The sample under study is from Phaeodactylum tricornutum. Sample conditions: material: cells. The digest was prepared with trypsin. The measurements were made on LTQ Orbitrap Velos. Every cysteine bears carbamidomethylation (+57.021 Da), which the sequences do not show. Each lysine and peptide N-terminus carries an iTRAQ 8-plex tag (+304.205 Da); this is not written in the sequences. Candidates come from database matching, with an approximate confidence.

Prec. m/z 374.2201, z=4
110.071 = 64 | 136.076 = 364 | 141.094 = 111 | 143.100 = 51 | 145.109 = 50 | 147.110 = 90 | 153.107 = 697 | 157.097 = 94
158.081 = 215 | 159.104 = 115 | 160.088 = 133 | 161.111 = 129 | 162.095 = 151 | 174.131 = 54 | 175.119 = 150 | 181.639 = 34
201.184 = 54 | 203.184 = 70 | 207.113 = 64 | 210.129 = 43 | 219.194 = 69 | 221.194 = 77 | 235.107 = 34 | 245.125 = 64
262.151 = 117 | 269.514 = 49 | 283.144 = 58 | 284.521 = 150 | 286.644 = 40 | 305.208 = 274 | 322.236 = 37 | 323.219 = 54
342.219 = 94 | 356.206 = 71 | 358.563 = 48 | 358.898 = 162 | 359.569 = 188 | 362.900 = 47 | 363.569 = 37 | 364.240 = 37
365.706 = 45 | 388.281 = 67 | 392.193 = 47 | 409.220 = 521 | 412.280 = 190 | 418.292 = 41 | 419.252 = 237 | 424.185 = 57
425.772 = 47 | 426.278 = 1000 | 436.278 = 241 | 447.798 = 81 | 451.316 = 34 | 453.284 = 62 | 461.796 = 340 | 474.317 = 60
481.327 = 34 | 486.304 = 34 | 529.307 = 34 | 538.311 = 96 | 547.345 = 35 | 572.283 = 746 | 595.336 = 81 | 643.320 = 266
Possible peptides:
  NKAYFSR (firm)
Mods: only the fixed ones
Chemical formula: C54[13C]14H108N18[15N]2O17
Calculated mass: 1492.8612 Da
Error: -6.6 ppm
Explained intensity: 47%
Protein: Large ribosomal subunit protein uL18 C-terminal eukaryotes domain-containing protein (PTTT1_LOCUS2792, A0A8J9RYD6)
Organism: Phaeodactylum tricornutum
Assignments: imm Y = 136.076, y1 = 175.119, int(AY-CO) = 207.113, int(AY) = 235.107, y2-NH3 = 245.125, y2 = 262.151, y4 2+ = 286.644, y3-NH3 = 392.193, y3 = 409.220, b1 = 419.252, b2 2+ = 426.278, b3-NH3 2+ = 453.284, b3 2+ = 461.796, y6-H2O 2+ = 529.307, y6 2+ = 538.311, y4 = 572.283, y5 = 643.320